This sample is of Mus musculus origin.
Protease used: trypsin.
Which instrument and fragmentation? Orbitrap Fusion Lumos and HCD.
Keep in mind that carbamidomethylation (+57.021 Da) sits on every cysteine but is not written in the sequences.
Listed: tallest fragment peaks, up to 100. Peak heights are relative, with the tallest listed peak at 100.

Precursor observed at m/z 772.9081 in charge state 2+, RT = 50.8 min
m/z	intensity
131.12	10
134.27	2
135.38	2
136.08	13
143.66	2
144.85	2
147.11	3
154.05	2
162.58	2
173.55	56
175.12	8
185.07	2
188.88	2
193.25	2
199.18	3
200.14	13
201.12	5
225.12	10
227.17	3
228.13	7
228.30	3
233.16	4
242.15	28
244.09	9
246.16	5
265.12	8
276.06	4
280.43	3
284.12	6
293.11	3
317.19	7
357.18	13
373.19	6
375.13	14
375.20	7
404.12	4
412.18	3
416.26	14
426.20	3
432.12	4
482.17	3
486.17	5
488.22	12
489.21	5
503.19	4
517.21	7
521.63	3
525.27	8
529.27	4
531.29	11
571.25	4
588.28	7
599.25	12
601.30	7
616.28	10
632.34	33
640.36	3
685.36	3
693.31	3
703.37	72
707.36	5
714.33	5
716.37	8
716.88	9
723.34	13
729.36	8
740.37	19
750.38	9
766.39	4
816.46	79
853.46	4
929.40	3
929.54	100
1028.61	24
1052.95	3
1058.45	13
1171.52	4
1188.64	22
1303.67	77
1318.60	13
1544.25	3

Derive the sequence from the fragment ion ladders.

Given a precursor m/z of 772.9081 and a charge of 2+, the neutral mass equals 1543.802 Da.

The y series goes from the C-terminus, and its starting value is water plus a proton (19.018):
y1 175.12: +156.10 = R
y2 246.16: +71.04 = A
y3 317.19: +71.03 = A
y4 416.26: +99.07 = V
y5 531.29: +115.03 = D
y6 632.34: +101.05 = T
y7 703.37: +71.03 = A
y8 816.46: +113.09 = L/I
y9 929.54: +113.08 = L/I
y10 1028.61: +99.07 = V
y11 1188.64: +160.03 = C(+57.02)
y12 1303.67: +115.03 = D
How far from the last y ion to MH+? 241.14 = possibly L/I + Q

b-ion ladder, read starting at the N-terminus, from a single proton (1.007):
b2 242.15: +241.14 = possibly L/I + Q
b3 357.18: +115.03 = D
b4 517.21: +160.03 = C(+57.02)
b5 616.28: +99.07 = V
b6 729.36: +113.08 = L/I

What the steps support is [241.14 Da]DCVLLATDVAAR; they leave the rest open. L = Leu or Ile.

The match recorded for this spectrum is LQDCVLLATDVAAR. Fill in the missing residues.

241.14 Da is LQ, whose residues add up to 241.143.
Its calculated mass is 1543.803 Da, and the precursor gives 1543.802.

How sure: 99%
Fragment annotation:
m/z 175.12: y(1)+
m/z 246.16: y(2)+
m/z 317.19: y(3)+
m/z 416.26: y(4)+
m/z 531.29: y(5)+
m/z 632.34: y(6)+
m/z 703.37: y(7)+
m/z 816.46: y(8)+
m/z 929.54: y(9)+
m/z 1028.61: y(10)+
m/z 1188.64: y(11)+
m/z 1303.67: y(12)+
m/z 716.37: y(13)++
m/z 242.15: b(2)+
m/z 357.18: b(3)+
m/z 517.21: b(4)+
m/z 616.28: b(5)+
m/z 729.36: b(6)+
m/z 685.36: y(7)-H2O+
m/z 707.36: y(13)-H2O++
m/z 225.12: b(2)-NH3+
m/z 599.25: b(5)-NH3+
m/z 489.21: a(4)+
m/z 588.28: a(5)+
m/z 199.18: LL-CO internal
m/z 227.17: LL internal
m/z 244.09: QD internal
m/z 276.06: DC internal
m/z 373.19: CVL internal
m/z 375.13: DCV internal
m/z 404.12: QDC internal
m/z 488.22: DCVL internal
m/z 503.19: QDCV internal
m/z 716.88: y(13)++ iso1
Probable second peptide in the scan: NIFIECTGTDFTK, 2+, precursor 773.37. Ions: y(1)+ 147.11, b(2)+ 228.13, b(3)+ 375.20, y(8)+ 929.40, y(9)+ 1058.45, y(11)+ 1318.60